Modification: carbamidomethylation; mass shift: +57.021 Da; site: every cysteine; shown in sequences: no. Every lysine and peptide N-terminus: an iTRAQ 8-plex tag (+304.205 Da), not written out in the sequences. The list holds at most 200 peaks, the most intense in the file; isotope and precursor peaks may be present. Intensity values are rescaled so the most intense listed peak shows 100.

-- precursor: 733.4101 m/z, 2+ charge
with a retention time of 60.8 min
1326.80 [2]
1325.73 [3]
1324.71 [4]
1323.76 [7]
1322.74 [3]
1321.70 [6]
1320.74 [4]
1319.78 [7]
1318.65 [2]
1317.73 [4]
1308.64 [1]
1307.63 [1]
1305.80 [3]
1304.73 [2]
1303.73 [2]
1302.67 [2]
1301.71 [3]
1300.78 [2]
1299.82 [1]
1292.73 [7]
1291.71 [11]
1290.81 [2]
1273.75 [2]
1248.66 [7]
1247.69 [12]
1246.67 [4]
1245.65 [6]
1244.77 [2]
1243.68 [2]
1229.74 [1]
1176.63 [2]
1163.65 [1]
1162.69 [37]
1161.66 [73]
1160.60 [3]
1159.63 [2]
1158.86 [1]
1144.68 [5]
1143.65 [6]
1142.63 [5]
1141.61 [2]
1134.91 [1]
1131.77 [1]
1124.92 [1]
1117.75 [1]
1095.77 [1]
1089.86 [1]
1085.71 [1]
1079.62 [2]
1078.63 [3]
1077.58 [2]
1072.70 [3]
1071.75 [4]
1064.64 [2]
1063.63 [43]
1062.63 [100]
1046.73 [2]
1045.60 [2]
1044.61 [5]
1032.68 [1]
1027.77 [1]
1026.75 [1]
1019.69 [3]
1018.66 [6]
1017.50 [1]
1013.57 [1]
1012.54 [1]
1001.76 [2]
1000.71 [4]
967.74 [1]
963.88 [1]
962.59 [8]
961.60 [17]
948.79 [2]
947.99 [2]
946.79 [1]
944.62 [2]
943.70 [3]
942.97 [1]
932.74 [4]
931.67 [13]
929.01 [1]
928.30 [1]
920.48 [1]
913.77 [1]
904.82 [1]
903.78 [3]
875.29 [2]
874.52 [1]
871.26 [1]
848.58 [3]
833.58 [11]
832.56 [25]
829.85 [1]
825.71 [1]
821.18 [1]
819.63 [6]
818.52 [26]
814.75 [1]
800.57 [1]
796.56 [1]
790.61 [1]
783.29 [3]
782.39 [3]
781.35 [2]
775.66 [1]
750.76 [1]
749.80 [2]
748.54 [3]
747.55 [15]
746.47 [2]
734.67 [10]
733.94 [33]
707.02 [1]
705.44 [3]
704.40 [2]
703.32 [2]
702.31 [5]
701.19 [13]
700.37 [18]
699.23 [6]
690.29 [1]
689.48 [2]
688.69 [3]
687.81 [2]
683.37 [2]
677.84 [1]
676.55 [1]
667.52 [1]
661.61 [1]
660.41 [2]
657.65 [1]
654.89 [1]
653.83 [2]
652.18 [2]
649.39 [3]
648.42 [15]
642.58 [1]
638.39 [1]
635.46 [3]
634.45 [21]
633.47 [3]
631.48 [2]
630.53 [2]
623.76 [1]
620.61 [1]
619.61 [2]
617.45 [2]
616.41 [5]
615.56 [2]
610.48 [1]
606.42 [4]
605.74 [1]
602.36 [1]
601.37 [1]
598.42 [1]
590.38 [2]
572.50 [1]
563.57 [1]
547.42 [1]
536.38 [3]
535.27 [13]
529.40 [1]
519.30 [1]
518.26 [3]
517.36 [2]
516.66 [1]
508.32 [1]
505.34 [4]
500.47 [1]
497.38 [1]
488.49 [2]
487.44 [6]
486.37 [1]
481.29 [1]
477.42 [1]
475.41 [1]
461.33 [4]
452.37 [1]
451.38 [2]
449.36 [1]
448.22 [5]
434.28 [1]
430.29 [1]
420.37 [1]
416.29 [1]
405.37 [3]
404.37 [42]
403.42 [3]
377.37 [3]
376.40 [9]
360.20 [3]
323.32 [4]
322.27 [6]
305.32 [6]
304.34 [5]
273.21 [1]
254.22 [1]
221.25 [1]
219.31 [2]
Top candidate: VTELALSASDR
Confidence in the match: almost certain, 99%
Could also be: none found
Calculated monoisotopic mass: 1464.8091 Da | Bonds covered: 8 of 10 | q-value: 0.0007 | Residues whose order the peaks leave open: A8-D10
Fragment assignments: 376.40 a1 | 404.37 b1 | 405.37 b1 iso1 | 448.22 y4 | 449.36 y4 iso1 | 487.44 b2-H2O | 488.49 b2-H2O iso1 | 505.34 b2 | 517.36 y5-H2O | 518.26 y5-NH3 | 519.30 y5-NH3 iso1 | 535.27 y5 | 536.38 y5 iso1 | 606.42 a3 | 616.41 b3-H2O | 617.45 b3-H2O iso1 | 631.48 y6-NH3 | 634.45 b3 | 635.46 b3 iso1 | 648.42 y6 | 649.39 y6 iso1 | 747.55 b4 | 748.54 b4 iso1 | 818.52 b5 | 819.63 b5 iso1 | 832.56 y8 | 833.58 y8 iso1 | 931.67 b6 | 932.74 b6 iso1 | 961.60 y9 | 962.59 y9 iso1 | 1000.71 b7-H2O | 1001.76 b7-H2O iso1 | 1018.66 b7 | 1019.69 b7 iso1 | 1044.61 y10-H2O | 1062.63 y10 | 1063.63 y10 iso1 | 1071.75 b8-H2O | 1072.70 b8-H2O iso1 | 1291.71 b10 | 1292.73 b10 iso1

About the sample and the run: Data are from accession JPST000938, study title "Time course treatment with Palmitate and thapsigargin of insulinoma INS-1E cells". The analysed material came from Rattus rattus. Conditions of this sample: material: INS-1E insulinoma cells; strain: INS-1E. Peptides were produced with trypsin as the protease. Run on LTQ Orbitrap Velos, fragmented with CID. Low-resolution MS/MS; allow 0.5 m/z on fragment masses.